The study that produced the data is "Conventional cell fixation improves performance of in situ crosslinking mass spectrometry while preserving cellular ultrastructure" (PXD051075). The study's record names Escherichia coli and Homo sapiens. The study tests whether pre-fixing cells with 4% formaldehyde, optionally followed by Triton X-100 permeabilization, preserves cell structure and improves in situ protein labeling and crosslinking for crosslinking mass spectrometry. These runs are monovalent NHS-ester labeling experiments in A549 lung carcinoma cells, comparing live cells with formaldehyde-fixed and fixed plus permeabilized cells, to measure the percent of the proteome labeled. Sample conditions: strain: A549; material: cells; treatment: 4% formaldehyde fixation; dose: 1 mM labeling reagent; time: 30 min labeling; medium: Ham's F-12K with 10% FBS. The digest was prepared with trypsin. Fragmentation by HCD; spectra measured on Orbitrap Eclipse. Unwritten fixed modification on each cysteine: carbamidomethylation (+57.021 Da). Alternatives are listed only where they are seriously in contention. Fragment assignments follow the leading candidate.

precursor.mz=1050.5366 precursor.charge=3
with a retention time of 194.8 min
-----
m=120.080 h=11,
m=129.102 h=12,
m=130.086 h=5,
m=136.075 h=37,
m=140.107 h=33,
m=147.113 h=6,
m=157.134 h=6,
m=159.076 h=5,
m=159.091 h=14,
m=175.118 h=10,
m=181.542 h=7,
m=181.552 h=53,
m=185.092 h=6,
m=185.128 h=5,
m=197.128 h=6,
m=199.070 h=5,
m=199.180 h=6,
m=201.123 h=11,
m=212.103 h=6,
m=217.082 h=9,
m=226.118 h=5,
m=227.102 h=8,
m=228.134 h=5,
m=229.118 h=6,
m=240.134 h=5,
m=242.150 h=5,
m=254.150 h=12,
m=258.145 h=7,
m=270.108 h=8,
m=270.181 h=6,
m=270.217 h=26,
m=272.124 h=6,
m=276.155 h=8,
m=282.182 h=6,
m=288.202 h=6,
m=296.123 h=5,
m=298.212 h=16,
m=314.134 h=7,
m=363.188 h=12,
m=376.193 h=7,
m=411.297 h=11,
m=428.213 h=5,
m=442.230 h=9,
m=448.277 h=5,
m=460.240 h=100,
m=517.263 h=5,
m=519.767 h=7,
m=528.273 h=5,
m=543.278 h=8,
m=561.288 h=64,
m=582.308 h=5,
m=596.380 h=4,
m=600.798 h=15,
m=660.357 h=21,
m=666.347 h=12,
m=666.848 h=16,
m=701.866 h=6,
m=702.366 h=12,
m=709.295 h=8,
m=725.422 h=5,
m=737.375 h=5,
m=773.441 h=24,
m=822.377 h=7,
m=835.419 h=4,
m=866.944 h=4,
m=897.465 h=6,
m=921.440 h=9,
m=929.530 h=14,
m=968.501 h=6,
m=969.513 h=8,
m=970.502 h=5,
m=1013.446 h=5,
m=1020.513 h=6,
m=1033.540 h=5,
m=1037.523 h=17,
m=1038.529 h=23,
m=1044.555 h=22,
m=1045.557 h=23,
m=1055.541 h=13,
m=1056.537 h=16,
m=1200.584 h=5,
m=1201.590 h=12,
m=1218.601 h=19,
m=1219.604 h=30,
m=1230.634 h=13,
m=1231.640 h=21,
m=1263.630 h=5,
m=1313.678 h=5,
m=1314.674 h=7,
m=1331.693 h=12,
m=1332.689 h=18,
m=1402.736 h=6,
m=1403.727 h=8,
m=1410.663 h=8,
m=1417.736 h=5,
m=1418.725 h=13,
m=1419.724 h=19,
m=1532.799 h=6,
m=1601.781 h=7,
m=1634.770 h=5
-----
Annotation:
| m/z | ion |
|---|---|
| 147.113 | y1 +K |
| 276.155 | y2 +E |
| 363.188 | y3 +S |
| 460.240 | y4 +P |
| 561.288 | y5 +T |
| 660.357 | y6 +V |
| 773.441 | y7 +I |
| 929.530 | y9 +GV |
| 1044.555 | y10 +D |
| 1230.634 | y11 +W |
| 1418.725 | y13 +ST |
| 298.212 | b2 +K[+56.0262]I |
| 411.297 | b3 +L |
| 596.380 | b5 +GQ |
| 725.422 | b6 +E |
| 897.465 | b8 +GD |
| 968.501 | b9 +A |
| 1055.541 | b10 +S |
| 528.273 | b10²⁺ |
| 1218.601 | b11 +Y |
| 1331.693 | b12 +L |
| 666.347 | b12²⁺ |
| 1402.736 | b13 +A |
| 701.866 | b13²⁺ |
| 129.102 | y1-H2O |
| 130.086 | y1-NH3 |
| 258.145 | y2-H2O |
| 442.230 | y4-H2O |
| 543.278 | y5-H2O |
| 1037.523 | b10-H2O |
| 1200.584 | b11-H2O |
| 600.798 | b11-H2O²⁺ |
| 1313.678 | b12-H2O |
| 1601.781 | b15-NH3 |
| 157.134 | a1 |
| 270.217 | a2 |
| 159.076 | int(AS) |
| 185.092 | int(PS) |
| 185.128 | int(LA) |
| 199.070 | int(SE-H2O) |
| 201.123 | int(IS) |
| 217.082 | int(SE) |
| 270.181 | int(GVI) |
| 272.124 | int(DGV) |
| 296.123 | int(PSE-H2O) |
| 314.134 | int(PSE) |
| 428.213 | int(LGQE) |
| 136.075 | imm(Y) |
| 159.091 | imm(W) |
| 666.848 | b12²⁺+i |
| 1045.557 | y10+i |
| 1056.537 | b10+i |
| 1314.674 | b12-H2O+i |
| 1332.689 | b12+i |
| 1419.724 | y13+i |
Rank 1: K[+56.0262]ILGQEGDASYLASEISTWDGVIVTPSEK
Posterior probability: 55%
Lower-ranked matches: [+56.0262]-KILGQEGDASYLASEISTWDGVIVTPSEK [35%]
Positional isomers that this scan does not fully resolve.
Species: Homo sapiens | Measured neutral mass: 3148.588 Da